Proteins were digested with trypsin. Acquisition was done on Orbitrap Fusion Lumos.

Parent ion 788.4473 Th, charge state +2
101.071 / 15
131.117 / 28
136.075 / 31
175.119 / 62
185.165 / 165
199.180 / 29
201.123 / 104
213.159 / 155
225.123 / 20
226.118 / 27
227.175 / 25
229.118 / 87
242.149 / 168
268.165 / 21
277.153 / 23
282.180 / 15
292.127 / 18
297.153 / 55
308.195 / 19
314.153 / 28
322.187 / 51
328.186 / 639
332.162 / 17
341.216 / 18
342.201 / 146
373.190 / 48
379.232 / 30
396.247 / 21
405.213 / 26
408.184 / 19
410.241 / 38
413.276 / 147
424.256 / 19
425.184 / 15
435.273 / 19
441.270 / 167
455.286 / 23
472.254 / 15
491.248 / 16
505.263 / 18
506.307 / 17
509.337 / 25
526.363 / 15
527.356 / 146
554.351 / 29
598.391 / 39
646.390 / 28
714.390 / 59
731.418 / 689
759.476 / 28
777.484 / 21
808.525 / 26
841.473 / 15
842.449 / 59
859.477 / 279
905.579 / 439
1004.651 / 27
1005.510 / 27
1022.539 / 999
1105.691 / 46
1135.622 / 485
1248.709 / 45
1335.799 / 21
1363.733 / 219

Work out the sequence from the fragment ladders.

Precursor: m/z 788.4473; charge: 2+; neutral mass: 1574.880 Da.

Reading from the C-terminal end, the y series starts at water plus a proton (19.018):
y1 175.119: +156.101 = R
y2 322.187: +147.068 = F
y3 435.273: +113.086 = L/I
y4 506.307: +71.034 = A
y6 731.418: +225.111 = a gap that fits P + Q (order open)
y7 859.477: +128.059 = Q
y8 1022.539: +163.062 = Y
y9 1135.622: +113.083 = L/I
y10 1248.709: +113.087 = L/I
y11 1363.733: +115.024 = D
From the final y ion to the full peptide (MH+): 212.15 = a gap that fits L/I + V (order open)

b series, N-terminal end first, starting from the mass of a proton (1.007):
b2 213.159: +212.152 = a gap that fits L/I + V (order open)
b3 328.186: +115.027 = D
b4 441.270: +113.084 = L/I
b5 554.351: +113.081 = L/I

Sequence with mass gaps: <212.152>DLLYQ<225.111>ALFR. Read L as L or I.

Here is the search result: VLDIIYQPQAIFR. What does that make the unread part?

212.152: VL, 212.152 by calculation
225.111: PQ, 225.111 by calculation
Peptide mass: 1574.882 Da (calculated).

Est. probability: 99%
Peak labels: 101.071 is immonium Q, 136.075 is immonium Y, 175.119 is y1, 185.165 is a2, 199.180 is int. II-28, 201.123 is int. LD-28, 213.159 is b2, 226.118 is int. QP, 227.175 is int. II, 229.118 is int. LD, 277.153 is int. IY, 292.127 is int. YQ, 297.153 is int. PQA, 322.187 is y2, 328.186 is b3, 342.201 is int. LDI, 405.213 is int. IYQ, 410.241 is int. PQAI, 413.276 is a4, 435.273 is y3, 441.270 is b4, 455.286 is int. LDII, 505.263 is int. DIIY, 506.307 is y4, 526.363 is a5, 554.351 is b5, 714.390 is y6-17, 731.418 is y6, 842.449 is y7-17, 859.477 is y7, 1005.510 is y8-17, 1022.539 is y8, 1135.622 is y9, 1248.709 is y10, 1363.733 is y11